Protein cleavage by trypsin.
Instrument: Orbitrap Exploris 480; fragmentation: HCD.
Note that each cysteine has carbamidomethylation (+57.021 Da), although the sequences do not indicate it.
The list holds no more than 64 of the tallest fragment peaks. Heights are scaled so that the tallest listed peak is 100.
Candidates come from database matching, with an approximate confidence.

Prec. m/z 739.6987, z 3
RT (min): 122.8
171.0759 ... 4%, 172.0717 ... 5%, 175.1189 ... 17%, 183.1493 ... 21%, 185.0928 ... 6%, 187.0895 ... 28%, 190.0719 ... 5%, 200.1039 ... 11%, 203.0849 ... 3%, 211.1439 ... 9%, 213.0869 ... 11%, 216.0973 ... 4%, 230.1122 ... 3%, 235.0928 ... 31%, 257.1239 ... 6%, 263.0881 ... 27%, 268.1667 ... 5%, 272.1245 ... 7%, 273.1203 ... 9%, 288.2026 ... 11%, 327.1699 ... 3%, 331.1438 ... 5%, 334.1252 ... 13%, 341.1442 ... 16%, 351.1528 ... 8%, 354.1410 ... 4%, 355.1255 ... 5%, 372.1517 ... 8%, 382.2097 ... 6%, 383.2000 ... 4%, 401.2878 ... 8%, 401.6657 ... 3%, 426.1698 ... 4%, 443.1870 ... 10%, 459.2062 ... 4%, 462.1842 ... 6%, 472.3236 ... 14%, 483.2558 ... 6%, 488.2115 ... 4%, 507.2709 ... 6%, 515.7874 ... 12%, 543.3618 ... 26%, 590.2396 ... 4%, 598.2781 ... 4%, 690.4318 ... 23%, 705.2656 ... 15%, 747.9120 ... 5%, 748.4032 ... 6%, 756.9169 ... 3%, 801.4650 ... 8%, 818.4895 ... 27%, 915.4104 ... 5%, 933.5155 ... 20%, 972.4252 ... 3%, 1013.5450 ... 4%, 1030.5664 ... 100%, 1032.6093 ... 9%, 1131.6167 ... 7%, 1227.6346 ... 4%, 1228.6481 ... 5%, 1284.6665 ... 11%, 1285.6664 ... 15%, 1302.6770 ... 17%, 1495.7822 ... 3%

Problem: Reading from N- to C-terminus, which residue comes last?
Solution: Arginine, i.e. R.

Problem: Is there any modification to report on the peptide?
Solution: No, none.

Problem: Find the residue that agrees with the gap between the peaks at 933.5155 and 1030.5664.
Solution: Observed difference: 97.0509. Matching residue: proline (P). Residue mass: 97.0528.

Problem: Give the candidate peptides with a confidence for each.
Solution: {"MMAQGADPIGNTPDQFAALIR": "high, 99%"}

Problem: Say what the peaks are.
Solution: internal GN 172.07, y1 175.12, internal PI-CO 183.15, internal DP-CO 185.09, internal AQ 200.10, internal MA 203.08, internal PI 211.14, internal DP 213.09, internal NT 216.10, a2 235.09, internal AQG 257.12, b2 263.09, internal PIG 268.17, internal GNT 273.12, y2 288.20, internal MAQ 331.14, b3 334.13, internal PDQ 341.14, internal QGAD 372.15, internal PIGN 382.21, y3 401.29, b4 462.18, y4 472.32, internal PIGNT 483.26, internal PDQF 488.21, y9-NH3++ 507.27, y9++ 515.79, y5 543.36, b6 590.24, y6 690.43, b7 705.27, y14-H2O++ 747.91, y14-NH3++ 748.40, y14++ 756.92, y7-NH3 801.47, y7 818.49, b9 915.41, y8 933.52, b10 972.43, y9-NH3 1013.55, y9 1030.57, y10 1131.62, y12-H2O 1284.67, y12-H2O isotope 1285.67, y12 1302.68, y14-NH3 1495.78

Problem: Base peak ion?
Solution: m/z 1030.5664, ion y9, the last 9 residues (PDQFAALIR), charge 1+.

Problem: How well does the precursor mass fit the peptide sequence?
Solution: From the calculated m/z, 739.6979, an error of +1.1 ppm follows.

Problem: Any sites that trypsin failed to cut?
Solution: The peptide contains none.